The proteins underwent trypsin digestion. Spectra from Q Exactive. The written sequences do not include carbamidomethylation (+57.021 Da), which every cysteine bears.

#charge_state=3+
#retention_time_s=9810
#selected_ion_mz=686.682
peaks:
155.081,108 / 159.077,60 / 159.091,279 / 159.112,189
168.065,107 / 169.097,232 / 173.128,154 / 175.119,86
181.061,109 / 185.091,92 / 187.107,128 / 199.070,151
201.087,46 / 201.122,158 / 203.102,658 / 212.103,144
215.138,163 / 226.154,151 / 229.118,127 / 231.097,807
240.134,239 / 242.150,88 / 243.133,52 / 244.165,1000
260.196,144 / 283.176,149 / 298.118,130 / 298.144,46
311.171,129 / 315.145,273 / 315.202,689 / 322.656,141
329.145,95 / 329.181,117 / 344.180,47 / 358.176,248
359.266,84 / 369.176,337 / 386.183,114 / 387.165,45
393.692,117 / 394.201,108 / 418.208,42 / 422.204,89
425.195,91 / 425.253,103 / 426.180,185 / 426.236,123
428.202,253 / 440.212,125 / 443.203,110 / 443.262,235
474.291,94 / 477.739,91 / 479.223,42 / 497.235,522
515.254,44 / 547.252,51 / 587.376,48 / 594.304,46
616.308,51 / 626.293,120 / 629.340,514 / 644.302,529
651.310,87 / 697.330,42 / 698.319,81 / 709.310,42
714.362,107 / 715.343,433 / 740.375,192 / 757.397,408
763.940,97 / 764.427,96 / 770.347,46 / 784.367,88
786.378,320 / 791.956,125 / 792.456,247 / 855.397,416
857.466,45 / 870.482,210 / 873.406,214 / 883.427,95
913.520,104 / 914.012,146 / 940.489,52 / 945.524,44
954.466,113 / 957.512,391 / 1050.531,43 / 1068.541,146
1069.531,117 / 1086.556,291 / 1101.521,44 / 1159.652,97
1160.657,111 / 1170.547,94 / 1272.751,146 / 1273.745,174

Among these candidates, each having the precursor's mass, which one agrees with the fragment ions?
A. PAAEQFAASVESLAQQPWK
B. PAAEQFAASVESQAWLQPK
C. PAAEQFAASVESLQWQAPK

Candidate C.

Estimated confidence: firm
Annotated peaks: 244.165 -> y2, 315.202 -> y3, 443.262 -> y4, 629.340 -> y5, 757.397 -> y6, 870.482 -> y7, 957.512 -> y8, 1086.556 -> y9, 169.097 -> b2, 240.134 -> b3, 369.176 -> b4, 497.235 -> b5, 644.302 -> b6, 715.343 -> b7, 786.378 -> b8, 873.406 -> b9, 1101.521 -> b11, 226.154 -> y2-18, 425.253 -> y4-18, 426.236 -> y4-17, 740.375 -> y6-17, 940.489 -> y8-17, 1068.541 -> y9-18, 1069.531 -> y9-17, 479.223 -> b5-18, 626.293 -> b6-18, 697.330 -> b7-18, 698.319 -> b7-17, 855.397 -> b9-18, 954.466 -> b10-18, 1170.547 -> b12-18, 616.308 -> a6, 159.077 -> int(AS), 159.112 -> int(SV-28), 173.128 -> int(SL-28), 187.107 -> int(SV), 201.087 -> int(AE), 201.122 -> int(SL), 229.118 -> int(VE), 242.150 -> int(LQ), 311.171 -> int(SLQ-18), 315.145 -> int(QW), 329.145 -> int(AEQ), 329.181 -> int(SLQ), 386.183 -> int(WQA), 418.208 -> int(QFAA), 443.203 -> int(QWQ), 159.091 -> imm W